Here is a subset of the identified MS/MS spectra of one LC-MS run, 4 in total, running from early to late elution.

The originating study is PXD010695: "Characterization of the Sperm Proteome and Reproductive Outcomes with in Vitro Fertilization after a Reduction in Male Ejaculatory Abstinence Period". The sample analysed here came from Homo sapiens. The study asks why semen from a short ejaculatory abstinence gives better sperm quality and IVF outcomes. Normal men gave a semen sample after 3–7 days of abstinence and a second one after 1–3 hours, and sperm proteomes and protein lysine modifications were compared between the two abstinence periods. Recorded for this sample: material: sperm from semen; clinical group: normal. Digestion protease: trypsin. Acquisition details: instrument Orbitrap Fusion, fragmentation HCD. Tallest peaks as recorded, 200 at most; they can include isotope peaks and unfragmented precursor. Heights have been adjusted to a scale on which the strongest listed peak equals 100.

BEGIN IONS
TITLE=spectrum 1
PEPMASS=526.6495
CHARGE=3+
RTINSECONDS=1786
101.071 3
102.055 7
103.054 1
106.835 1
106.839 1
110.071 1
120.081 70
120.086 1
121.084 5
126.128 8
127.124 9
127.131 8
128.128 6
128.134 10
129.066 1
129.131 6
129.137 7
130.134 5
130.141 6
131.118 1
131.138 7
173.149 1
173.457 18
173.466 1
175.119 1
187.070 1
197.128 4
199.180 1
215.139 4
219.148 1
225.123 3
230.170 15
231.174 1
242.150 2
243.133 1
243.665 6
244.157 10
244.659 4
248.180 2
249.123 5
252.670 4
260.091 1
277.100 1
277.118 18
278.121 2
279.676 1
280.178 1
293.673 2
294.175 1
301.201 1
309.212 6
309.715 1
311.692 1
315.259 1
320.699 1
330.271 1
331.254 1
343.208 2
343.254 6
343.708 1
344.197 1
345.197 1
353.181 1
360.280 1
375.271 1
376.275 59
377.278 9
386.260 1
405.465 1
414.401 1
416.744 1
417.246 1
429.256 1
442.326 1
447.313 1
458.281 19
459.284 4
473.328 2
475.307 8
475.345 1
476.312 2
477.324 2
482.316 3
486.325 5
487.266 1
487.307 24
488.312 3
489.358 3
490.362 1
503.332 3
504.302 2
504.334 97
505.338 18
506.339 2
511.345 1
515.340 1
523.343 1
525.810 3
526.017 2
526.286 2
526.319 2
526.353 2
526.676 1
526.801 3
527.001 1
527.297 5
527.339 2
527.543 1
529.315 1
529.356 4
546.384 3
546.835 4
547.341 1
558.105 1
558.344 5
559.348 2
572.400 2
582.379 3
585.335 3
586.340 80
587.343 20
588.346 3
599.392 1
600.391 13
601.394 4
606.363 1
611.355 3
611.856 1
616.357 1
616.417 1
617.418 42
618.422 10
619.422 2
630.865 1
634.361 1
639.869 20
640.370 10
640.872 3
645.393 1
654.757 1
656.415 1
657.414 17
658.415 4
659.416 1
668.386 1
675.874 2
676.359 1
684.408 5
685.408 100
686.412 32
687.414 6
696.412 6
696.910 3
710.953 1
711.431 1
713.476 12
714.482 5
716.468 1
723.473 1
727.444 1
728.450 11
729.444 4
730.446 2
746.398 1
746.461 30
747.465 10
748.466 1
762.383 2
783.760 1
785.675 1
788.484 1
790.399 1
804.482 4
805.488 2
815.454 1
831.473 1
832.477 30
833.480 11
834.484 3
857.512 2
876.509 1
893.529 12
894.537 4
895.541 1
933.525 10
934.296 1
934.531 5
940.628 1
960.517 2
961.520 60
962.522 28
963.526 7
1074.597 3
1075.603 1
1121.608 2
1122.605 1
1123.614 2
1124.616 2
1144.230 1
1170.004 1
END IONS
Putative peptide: (tmt)-IDQVFEIQK(tmt)
How sure: 99%
Also possible: nothing close
Bonds covered: 8 of 8 | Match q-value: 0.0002 | Source protein: Hydrocephalus-inducing protein homolog (HYDIN, Q4G0P3)
What each peak is: 101.071 immonium Q | 102.055 immonium E | 120.081 immonium F | 121.084 immonium F+i | 126.128 tag reporter | 127.124 tag reporter | 127.131 tag reporter | 128.128 tag reporter | 128.134 tag reporter | 129.131 tag reporter | 129.137 tag reporter | 130.134 tag reporter | 130.141 tag reporter | 131.138 tag reporter | 215.139 int. EI-CO | 225.123 int. EI-H2O | 230.170 cleaved tag | 231.174 cleaved tag+i | 242.150 int. IQ | 243.133 int. EI | 244.157 y2-NH3²⁺ | 244.659 y2-NH3²⁺+i | 249.123 int. FE-CO | 252.670 y2²⁺ | 277.118 int. FE | 278.121 int. FE+i | 309.212 y3²⁺ | 309.715 y3²⁺+i | 315.259 a1 | 343.254 b1 | 376.275 y1 | 377.278 y1+i | 458.281 b2 | 459.284 b2+i | 486.325 y2-H2O | 487.307 y2-NH3 | 488.312 y2-NH3+i | 504.334 y2 | 505.338 y2+i | 506.339 y2+2i | 558.344 a3 | 559.348 a3+i | 586.340 b3 | 587.343 b3+i | 588.346 b3+2i | 600.391 y3-NH3 | 601.394 y3-NH3+i | 617.418 y3 | 618.422 y3+i | 619.422 y3+2i | 657.414 a4 | 658.415 a4+i | 659.416 a4+2i | 668.386 b4-NH3 | 685.408 b4 | 686.412 b4+i | 687.414 b4+2i | 728.450 y4-H2O | 746.461 y4 | 747.465 y4+i | 748.466 y4+2i | 804.482 a5 | 805.488 a5+i | 815.454 b5-NH3 | 832.477 b5 | 833.480 b5+i | 834.484 b5+2i | 876.509 y5-NH3 | 893.529 y5 | 894.537 y5+i | 895.541 y5+2i | 933.525 a6 | 934.531 a6+i | 961.520 b6 | 962.522 b6+i | 963.526 b6+2i | 1074.597 b7 | 1075.603 b7+i

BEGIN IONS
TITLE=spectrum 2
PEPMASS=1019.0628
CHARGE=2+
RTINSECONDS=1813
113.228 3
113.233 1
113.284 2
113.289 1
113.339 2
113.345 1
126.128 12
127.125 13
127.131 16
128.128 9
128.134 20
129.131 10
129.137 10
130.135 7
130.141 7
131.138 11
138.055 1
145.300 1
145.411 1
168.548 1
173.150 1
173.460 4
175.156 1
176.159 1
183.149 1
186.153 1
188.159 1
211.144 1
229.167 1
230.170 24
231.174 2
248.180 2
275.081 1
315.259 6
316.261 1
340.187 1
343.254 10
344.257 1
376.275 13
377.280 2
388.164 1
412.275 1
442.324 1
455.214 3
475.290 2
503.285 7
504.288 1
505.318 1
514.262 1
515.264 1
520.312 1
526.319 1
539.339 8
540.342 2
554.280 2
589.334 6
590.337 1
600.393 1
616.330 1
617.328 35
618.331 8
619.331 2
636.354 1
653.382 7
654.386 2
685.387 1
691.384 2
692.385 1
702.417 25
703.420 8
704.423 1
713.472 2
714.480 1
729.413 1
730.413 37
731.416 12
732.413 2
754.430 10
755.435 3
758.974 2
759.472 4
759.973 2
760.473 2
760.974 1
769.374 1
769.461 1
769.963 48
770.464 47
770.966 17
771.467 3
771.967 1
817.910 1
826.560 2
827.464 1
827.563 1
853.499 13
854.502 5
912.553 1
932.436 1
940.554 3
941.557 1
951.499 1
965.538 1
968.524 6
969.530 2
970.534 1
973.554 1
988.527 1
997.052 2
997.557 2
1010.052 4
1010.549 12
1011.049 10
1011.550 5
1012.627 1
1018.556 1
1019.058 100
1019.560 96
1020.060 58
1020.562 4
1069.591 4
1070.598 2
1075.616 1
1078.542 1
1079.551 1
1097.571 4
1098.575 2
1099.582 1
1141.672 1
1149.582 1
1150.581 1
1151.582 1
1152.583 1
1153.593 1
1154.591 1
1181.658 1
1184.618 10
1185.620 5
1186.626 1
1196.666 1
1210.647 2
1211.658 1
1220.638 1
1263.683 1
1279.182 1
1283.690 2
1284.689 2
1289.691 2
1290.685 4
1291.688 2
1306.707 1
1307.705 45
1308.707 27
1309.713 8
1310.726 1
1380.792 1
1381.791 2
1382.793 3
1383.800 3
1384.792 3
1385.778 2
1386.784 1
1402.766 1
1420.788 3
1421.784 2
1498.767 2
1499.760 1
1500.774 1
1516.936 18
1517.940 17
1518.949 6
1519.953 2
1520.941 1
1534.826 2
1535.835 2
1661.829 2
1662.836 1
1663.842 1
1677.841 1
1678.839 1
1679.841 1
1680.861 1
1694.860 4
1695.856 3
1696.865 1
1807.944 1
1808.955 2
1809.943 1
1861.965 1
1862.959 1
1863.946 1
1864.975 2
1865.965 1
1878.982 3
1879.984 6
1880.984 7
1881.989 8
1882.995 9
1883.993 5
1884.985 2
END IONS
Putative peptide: (tmt)-LC(cam)NIPLEDVTNYK(tmt)
How sure: 99%
Also possible: nothing close
Bonds covered: 12 of 12 | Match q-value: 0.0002 | Source protein: Stabilizer of axonemal microtubules 1 (SAXO1, Q8IYX7)
What each peak is: 126.128 tag reporter | 127.125 tag reporter | 127.131 tag reporter | 128.128 tag reporter | 128.134 tag reporter | 129.131 tag reporter | 129.137 tag reporter | 130.135 tag reporter | 130.141 tag reporter | 131.138 tag reporter | 183.149 int. IP-CO | 211.144 int. IP | 230.170 cleaved tag | 231.174 cleaved tag+i | 275.081 int. C(cam)N | 315.259 a1 | 316.261 a1+i | 340.187 int. PLE | 343.254 b1 | 344.257 b1+i | 376.275 y1 | 377.280 y1+i | 388.164 int. C(cam)NI | 455.214 int. PLED | 475.290 a2 | 503.285 b2 | 504.288 b2+i | 539.339 y2 | 540.342 y2+i | 554.280 int. PLEDV | 589.334 a3 | 590.337 a3+i | 617.328 b3 | 618.331 b3+i | 619.331 b3+2i | 636.354 y3-NH3 | 653.382 y3 | 654.386 y3+i | 702.417 a4 | 703.420 a4+i | 704.423 a4+2i | 730.413 b4 | 731.416 b4+i | 732.413 b4+2i | 754.430 y4 | 755.435 y4+i | 827.464 b5 | 853.499 y5 | 854.502 y5+i | 912.553 a6 | 940.554 b6 | 941.557 b6+i | 951.499 y6-NH3 | 968.524 y6 | 969.530 y6+i | 970.534 y6+2i | 1010.052 precursor-H2O²⁺ | 1010.549 precursor-NH3²⁺ | 1011.049 precursor-NH3²⁺+i | 1011.550 precursor-NH3²⁺+2i | 1019.058 precursor²⁺ | 1019.560 precursor²⁺+i | 1020.060 precursor²⁺+2i | 1020.562 precursor²⁺+3i | 1069.591 b7 | 1070.598 b7+i | 1079.551 y7-H2O | 1097.571 y7 | 1098.575 y7+i | 1099.582 y7+2i | 1184.618 b8 | 1185.620 b8+i | 1186.626 b8+2i | 1210.647 y8 | 1211.658 y8+i | 1283.690 b9 | 1284.689 b9+i | 1289.691 y9-H2O | 1290.685 y9-NH3 | 1291.688 y9-NH3+i | 1307.705 y9 | 1308.707 y9+i | 1309.713 y9+2i | 1310.726 y9+3i | 1402.766 y10-H2O | 1420.788 y10 | 1421.784 y10+i | 1498.767 b11 | 1499.760 b11+i | 1500.774 b11+2i | 1534.826 y11 | 1535.835 y11+i | 1661.829 b12 | 1662.836 b12+i | 1663.842 b12+2i | 1677.841 y12-NH3 | 1678.839 y12-NH3+i | 1679.841 y12-NH3+2i | 1694.860 y12 | 1695.856 y12+i | 1696.865 y12+2i

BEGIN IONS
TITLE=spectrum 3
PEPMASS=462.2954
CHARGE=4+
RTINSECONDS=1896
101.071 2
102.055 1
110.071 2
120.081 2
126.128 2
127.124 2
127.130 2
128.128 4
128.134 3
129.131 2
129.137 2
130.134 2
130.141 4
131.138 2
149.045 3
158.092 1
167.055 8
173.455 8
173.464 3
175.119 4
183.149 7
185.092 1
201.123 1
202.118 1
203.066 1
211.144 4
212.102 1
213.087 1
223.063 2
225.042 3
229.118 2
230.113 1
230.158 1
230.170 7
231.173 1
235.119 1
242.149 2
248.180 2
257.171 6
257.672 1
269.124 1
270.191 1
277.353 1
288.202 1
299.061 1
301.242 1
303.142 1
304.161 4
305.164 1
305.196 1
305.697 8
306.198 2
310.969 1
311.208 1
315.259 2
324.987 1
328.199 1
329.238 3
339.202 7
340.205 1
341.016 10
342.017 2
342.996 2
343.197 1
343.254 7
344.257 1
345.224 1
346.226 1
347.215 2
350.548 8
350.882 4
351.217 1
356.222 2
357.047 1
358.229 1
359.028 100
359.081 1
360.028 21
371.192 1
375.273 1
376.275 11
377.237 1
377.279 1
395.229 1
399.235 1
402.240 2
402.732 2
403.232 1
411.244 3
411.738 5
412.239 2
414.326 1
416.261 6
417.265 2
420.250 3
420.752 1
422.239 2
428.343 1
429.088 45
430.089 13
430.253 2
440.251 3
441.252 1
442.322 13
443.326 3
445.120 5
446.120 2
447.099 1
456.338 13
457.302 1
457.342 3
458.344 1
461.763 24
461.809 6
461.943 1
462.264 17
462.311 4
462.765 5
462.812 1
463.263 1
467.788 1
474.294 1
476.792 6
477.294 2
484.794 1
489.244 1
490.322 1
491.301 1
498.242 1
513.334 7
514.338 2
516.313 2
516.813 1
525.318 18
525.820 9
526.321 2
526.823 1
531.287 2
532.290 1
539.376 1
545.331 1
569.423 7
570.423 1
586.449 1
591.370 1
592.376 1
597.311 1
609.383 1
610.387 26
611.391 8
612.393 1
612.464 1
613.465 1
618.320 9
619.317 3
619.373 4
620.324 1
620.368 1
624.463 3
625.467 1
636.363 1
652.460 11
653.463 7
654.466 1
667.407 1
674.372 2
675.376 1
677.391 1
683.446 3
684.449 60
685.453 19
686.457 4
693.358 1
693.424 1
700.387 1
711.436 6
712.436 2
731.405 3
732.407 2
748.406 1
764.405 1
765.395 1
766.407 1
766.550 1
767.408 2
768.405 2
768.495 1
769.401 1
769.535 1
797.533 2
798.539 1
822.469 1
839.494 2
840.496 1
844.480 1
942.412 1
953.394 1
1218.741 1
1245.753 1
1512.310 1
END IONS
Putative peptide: (tmt)-LLLDIPLQTPHK(tmt)
How sure: 99%
Also possible: nothing close
Bonds covered: 11 of 11 | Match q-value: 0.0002
What each peak is: 101.071 immonium Q | 110.071 immonium H | 126.128 tag reporter | 127.124 tag reporter | 127.130 tag reporter | 128.128 tag reporter | 128.134 tag reporter | 129.131 tag reporter | 129.137 tag reporter | 130.134 tag reporter | 130.141 tag reporter | 131.138 tag reporter | 230.170 cleaved tag | 231.173 cleaved tag+i | 257.171 y2²⁺ | 257.672 y2²⁺+i | 305.697 y3²⁺ | 306.198 y3²⁺+i | 315.259 a1 | 339.202 int. PLQ | 340.205 int. PLQ+i | 343.197 int. LQT | 343.254 b1 | 344.257 b1+i | 347.215 y4-H2O²⁺ | 350.548 y7³⁺ | 350.882 y7³⁺+i | 351.217 y7³⁺+2i | 356.222 y4²⁺ | 376.275 y1 | 377.279 y1+i | 411.244 y5-H2O²⁺ | 411.738 y5-NH3²⁺ | 412.239 y5-NH3²⁺+i | 420.250 y5²⁺ | 420.752 y5²⁺+i | 428.343 a2 | 440.251 int. PLQT | 441.252 int. PLQT+i | 456.338 b2 | 457.342 b2+i | 458.344 b2+2i | 467.788 y6-H2O²⁺ | 476.792 y6²⁺ | 477.294 y6²⁺+i | 513.334 y2 | 514.338 y2+i | 516.313 y7-H2O²⁺ | 516.813 y7-H2O²⁺+i | 525.318 y7²⁺ | 525.820 y7²⁺+i | 526.321 y7²⁺+2i | 526.823 y7²⁺+3i | 569.423 b3 | 570.423 b3+i | 592.376 y3-H2O | 610.387 y3 | 611.391 y3+i | 612.393 y3+2i | 684.449 b4 | 685.453 b4+i | 686.457 b4+2i | 693.424 y4-H2O | 711.436 y4 | 712.436 y4+i | 769.535 a5 | 797.533 b5 | 798.539 b5+i | 822.469 y5-NH3 | 839.494 y5 | 840.496 y5+i

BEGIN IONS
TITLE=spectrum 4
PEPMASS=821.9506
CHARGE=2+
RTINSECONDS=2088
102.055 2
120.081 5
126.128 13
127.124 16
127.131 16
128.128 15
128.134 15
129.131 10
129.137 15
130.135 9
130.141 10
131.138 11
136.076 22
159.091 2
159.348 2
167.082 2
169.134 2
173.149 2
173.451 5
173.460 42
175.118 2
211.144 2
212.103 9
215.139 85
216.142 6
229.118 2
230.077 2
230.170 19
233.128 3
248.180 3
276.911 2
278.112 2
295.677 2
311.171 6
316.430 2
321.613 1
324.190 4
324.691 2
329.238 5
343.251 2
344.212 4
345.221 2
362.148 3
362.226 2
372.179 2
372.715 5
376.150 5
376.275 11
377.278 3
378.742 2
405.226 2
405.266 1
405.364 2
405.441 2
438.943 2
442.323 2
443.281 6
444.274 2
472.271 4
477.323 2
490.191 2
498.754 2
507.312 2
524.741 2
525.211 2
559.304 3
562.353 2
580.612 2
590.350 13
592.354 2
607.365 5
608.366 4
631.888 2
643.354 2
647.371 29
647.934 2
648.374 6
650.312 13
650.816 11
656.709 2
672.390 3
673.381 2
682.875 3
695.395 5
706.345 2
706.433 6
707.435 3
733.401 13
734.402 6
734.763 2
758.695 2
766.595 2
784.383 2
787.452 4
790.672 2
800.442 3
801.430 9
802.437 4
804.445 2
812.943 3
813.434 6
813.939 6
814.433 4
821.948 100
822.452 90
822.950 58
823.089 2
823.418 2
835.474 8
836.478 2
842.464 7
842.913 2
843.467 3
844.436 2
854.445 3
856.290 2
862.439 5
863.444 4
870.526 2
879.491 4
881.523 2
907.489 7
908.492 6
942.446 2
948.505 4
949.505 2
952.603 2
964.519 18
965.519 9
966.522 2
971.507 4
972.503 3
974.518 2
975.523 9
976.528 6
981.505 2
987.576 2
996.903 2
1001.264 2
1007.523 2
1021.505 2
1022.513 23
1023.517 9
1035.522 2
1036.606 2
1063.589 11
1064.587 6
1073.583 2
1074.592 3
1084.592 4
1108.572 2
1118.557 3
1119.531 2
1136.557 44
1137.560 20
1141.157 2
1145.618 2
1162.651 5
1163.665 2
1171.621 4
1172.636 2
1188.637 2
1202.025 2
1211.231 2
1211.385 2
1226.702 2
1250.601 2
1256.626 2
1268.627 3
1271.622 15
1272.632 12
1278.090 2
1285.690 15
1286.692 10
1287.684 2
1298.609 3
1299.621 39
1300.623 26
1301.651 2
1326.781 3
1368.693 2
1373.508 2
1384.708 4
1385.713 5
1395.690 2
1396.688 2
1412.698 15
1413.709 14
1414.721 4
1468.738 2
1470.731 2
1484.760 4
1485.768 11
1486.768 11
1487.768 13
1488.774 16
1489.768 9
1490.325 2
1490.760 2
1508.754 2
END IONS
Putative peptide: (tmt)-NQSLEFSTMK(tmt)
How sure: 99%
Also possible: nothing close
Bonds covered: 9 of 9 | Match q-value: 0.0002 | Source protein: A-kinase anchor protein 4 (AKAP4, Q5JQC9)
What each peak is: 102.055 immonium E | 120.081 immonium F | 126.128 tag reporter | 127.124 tag reporter | 127.131 tag reporter | 128.128 tag reporter | 128.134 tag reporter | 129.131 tag reporter | 129.137 tag reporter | 130.135 tag reporter | 130.141 tag reporter | 131.138 tag reporter | 230.170 cleaved tag | 344.212 b1 | 376.275 y1 | 377.278 y1+i | 444.274 a2 | 472.271 b2 | 507.312 y2 | 559.304 b3 | 590.350 y3-H2O | 672.390 b4 | 695.395 y4 | 801.430 b5 | 802.437 b5+i | 812.943 precursor-H2O²⁺ | 813.434 precursor-NH3²⁺ | 813.939 precursor-NH3²⁺+i | 814.433 precursor-NH3²⁺+2i | 821.948 precursor²⁺ | 822.452 precursor²⁺+i | 822.950 precursor²⁺+2i | 842.464 y5 | 843.467 y5+i | 948.505 b6 | 949.505 b6+i | 971.507 y6 | 972.503 y6+i | 1035.522 b7 | 1084.592 y7 | 1118.557 b8-H2O | 1171.621 y8 | 1250.601 b9-NH3